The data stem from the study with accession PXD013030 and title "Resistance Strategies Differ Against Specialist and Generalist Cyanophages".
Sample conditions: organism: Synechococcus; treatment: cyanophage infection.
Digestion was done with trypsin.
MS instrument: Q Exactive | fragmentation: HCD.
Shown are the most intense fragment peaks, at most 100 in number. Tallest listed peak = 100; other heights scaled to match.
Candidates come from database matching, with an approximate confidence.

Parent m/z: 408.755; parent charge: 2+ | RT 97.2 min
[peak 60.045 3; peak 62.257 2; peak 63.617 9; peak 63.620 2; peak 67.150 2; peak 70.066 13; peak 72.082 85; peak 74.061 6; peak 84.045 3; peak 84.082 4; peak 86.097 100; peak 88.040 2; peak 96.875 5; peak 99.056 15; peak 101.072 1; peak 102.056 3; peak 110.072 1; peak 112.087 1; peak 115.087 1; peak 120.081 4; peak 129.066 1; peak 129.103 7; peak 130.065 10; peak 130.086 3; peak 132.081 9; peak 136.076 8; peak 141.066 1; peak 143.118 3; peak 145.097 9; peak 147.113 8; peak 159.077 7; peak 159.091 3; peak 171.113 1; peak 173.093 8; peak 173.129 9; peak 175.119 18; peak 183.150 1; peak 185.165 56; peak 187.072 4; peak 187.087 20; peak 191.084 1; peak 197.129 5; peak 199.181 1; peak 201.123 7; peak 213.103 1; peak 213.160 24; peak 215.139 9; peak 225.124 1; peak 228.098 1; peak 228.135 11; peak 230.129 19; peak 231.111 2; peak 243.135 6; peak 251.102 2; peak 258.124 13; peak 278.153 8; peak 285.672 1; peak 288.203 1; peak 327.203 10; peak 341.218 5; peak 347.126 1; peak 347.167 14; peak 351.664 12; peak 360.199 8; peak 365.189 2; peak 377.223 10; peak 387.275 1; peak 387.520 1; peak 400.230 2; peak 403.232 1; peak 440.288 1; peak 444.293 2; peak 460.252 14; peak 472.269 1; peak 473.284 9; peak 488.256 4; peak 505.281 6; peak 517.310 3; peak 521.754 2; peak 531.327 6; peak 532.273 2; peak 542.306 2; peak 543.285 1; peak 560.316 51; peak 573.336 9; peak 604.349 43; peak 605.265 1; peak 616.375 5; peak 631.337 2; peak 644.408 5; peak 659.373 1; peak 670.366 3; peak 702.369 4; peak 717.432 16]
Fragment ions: {"147.113": "y1", "278.153": "y2", "377.223": "y3", "505.281": "y4", "604.349": "y5", "717.432": "y6", "213.160": "b2", "440.288": "b4", "129.103": "y1-H2O", "130.086": "y1-NH3", "360.199": "y3-NH3", "488.256": "y4-NH3", "185.165": "a2", "228.135": "int. VQ", "327.203": "int. VQV", "341.218": "int. LVQ", "72.082": "immonium V", "84.045": "immonium Q-NH3", "84.082": "immonium K-NH3", "86.097": "immonium L/I", "101.072": "immonium Q"}
Interpretation: VLVQVMK, probability 99%
Matched intensity: 50%
Cleavages seen: 6 of 6
Precursor neutral mass: 815.495 Da